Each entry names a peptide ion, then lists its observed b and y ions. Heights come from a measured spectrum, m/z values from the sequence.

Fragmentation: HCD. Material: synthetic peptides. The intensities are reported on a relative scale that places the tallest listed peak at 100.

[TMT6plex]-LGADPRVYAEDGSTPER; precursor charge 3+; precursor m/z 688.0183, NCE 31
175.119 : 3 [y1]
343.254 : 2 [b1]
471.313 : 1 [b3]
586.340 : 70 [b4]
646.315 : 6 [y6]
738.857 : 100 [y13++]
761.342 : 1 [y7]
1124.485 : 1 [y10]
1223.554 : 1 [y11]

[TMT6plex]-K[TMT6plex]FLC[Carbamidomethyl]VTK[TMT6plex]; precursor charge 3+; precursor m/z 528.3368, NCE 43
294.218 : 57 [b1++]
367.752 : 36 [b2++]
376.276 : 100 [y1]
424.294 : 27 [b3++]
477.323 : 54 [y2]
504.309 : 41 [b4++]
553.843 : 11 [b5++]
576.392 : 24 [y3]
587.428 : 60 [b1]
736.422 : 28 [y4]
849.507 : 15 [y5]
996.575 : 10 [y6]

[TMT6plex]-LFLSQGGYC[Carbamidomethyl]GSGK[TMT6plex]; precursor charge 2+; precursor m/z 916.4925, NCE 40
343.254 : 100 [b1]
376.276 : 21 [y1]
433.297 : 21 [y2]
490.323 : 83 [b2]
520.329 : 13 [y3]
577.351 : 24 [y4]
603.407 : 32 [b3]
690.439 : 19 [b4]
737.381 : 22 [y5]
818.497 : 9 [b5]
875.519 : 8 [b6]
900.445 : 7 [y6]
932.540 : 8 [b7]
957.466 : 9 [y7]
1014.488 : 18 [y8]
1095.604 : 4 [b8]
1142.546 : 4 [y9]
1229.578 : 11 [y10]
1255.634 : 2 [b9]
1312.656 : 1 [b10]
1342.662 : 3 [y11]
1489.731 : 3 [y12]

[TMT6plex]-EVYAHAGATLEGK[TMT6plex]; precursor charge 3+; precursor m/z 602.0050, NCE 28
376.276 : 9 [y1]
415.224 : 94 [b5++]
433.297 : 75 [y2]
450.742 : 57 [b6++]
458.281 : 3 [b2]
479.253 : 74 [b7++]
488.287 : 5 [y8++]
514.772 : 83 [b8++]
562.340 : 100 [y3]
565.296 : 62 [b9++]
621.345 : 10 [b3]
621.838 : 30 [b10++]
675.424 : 54 [y4]
686.359 : 58 [b11++]
692.382 : 57 [b4]
714.870 : 4 [b12++]
776.472 : 48 [y5]
829.441 : 19 [b5]
847.509 : 17 [y6]
900.478 : 2 [b6]
904.530 : 44 [y7]
975.567 : 24 [y8]

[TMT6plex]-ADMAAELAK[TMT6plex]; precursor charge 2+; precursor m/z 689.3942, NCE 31
301.207 : 27 [b1]
376.276 : 45 [y1]
416.234 : 100 [b2]
447.313 : 36 [y2]
547.275 : 29 [b3]
560.397 : 40 [y3]
618.312 : 31 [b4]
760.477 : 31 [y5]
818.392 : 44 [b6]
831.514 : 25 [y6]
931.476 : 30 [b7]
962.554 : 39 [y7]
1002.513 : 21 [b8]
1077.581 : 23 [y8]

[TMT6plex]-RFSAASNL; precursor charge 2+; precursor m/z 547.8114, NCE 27
132.102 : 5 [y1]
246.145 : 13 [y2]
333.177 : 5 [y3]
346.208 : 5 [b4++]
381.727 : 9 [b5++]
386.271 : 5 [b1]
425.243 : 13 [b6++]
482.264 : 100 [b7++]
533.340 : 2 [b2]
691.409 : 4 [b4]
762.446 : 7 [b5]
849.478 : 10 [b6]
963.521 : 7 [b7]

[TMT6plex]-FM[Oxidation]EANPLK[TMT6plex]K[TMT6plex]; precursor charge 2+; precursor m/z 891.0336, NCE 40
376.276 : 43 [y1]
377.239 : 50 [b1]
472.339 : 18 [y4++]
524.274 : 5 [b2]
529.360 : 5 [y5++]
564.879 : 8 [y6++]
629.400 : 3 [y7++]
653.317 : 8 [b3]
724.354 : 6 [b4]
733.534 : 39 [y2]
838.397 : 12 [b5]
846.618 : 9 [y3]
943.670 : 100 [y4]
1048.533 : 2 [b7]
1057.713 : 24 [y5]
1128.750 : 21 [y6]
1257.793 : 12 [y7]
1404.828 : 5 [y8]
1405.791 : 4 [b8]

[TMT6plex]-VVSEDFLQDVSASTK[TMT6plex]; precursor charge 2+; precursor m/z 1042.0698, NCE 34
329.239 : 75 [b1]
376.276 : 50 [y1]
428.307 : 62 [b2]
477.323 : 25 [y2]
515.339 : 12 [b3]
564.355 : 50 [y3]
635.393 : 38 [y4]
644.382 : 25 [b4]
722.425 : 62 [y5]
759.409 : 100 [b5]
821.493 : 88 [y6]
906.477 : 50 [b6]
936.520 : 38 [y7]
1019.561 : 38 [b7]
1064.578 : 38 [y8]
1147.620 : 25 [b8]
1177.663 : 25 [y9]
1262.647 : 62 [b9]
1324.731 : 50 [y10]
1361.715 : 25 [b10]
1439.758 : 12 [y11]
1655.833 : 12 [y13]

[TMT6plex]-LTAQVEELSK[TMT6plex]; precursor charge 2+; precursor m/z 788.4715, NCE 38
343.254 : 100 [b1]
376.276 : 51 [y1]
444.302 : 52 [b2]
463.308 : 55 [y2]
515.339 : 34 [b3]
576.392 : 31 [y3]
643.398 : 53 [b4]
705.434 : 20 [y4]
742.466 : 21 [b5]
834.477 : 24 [y5]
871.509 : 17 [b6]
933.545 : 16 [y6]
1000.551 : 21 [b7]
1061.604 : 8 [y7]
1113.635 : 9 [b8]
1132.641 : 9 [y8]
1200.667 : 3 [b9]
1233.689 : 13 [y9]

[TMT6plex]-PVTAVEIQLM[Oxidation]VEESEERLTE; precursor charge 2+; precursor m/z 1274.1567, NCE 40
327.223 : 6 [b1]
426.291 : 57 [b2]
518.293 : 26 [y4]
527.339 : 64 [b3]
598.376 : 81 [b4]
647.336 : 31 [y5]
697.445 : 56 [b5]
776.378 : 6 [y6]
826.487 : 100 [b6]
863.411 : 25 [y7]
939.571 : 40 [b7]
992.453 : 20 [y8]
1067.630 : 35 [b8]
1121.496 : 8 [y9]
1180.714 : 10 [b9]
1220.564 : 12 [y10]

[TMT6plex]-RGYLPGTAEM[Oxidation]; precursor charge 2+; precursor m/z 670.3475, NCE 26
166.053 : 38 [y1]
295.096 : 11 [y2]
366.133 : 6 [y3]
386.271 : 4 [b1]
408.750 : 6 [b5++]
487.785 : 13 [b7++]
523.303 : 25 [b8++]
587.825 : 100 [b9++]
606.356 : 13 [b3]
621.255 : 54 [y6]
719.440 : 66 [b4]
873.514 : 6 [b6]
974.562 : 14 [b7]
1045.599 : 23 [b8]
1174.642 : 28 [b9]

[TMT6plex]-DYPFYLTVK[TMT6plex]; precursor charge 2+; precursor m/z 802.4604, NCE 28
345.197 : 75 [b1]
376.276 : 60 [y1]
475.344 : 24 [y2]
508.260 : 100 [b2]
576.392 : 39 [y3]
605.313 : 8 [b3]
630.365 : 11 [y8++]
689.476 : 26 [y4]
752.382 : 16 [b4]
852.539 : 16 [y5]
915.445 : 18 [b5]
999.608 : 6 [y6]
1028.529 : 17 [b6]
1096.660 : 53 [y7]
1129.577 : 8 [b7]
1228.645 : 7 [b8]
1259.724 : 13 [y8]

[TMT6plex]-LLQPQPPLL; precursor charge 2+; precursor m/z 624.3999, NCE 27
342.239 : 4 [y3]
343.254 : 1 [b1]
439.292 : 100 [y4]
456.338 : 3 [b2]
584.397 : 20 [b3]
664.403 : 2 [y6]
681.450 : 1 [b4]
809.508 : 87 [b5]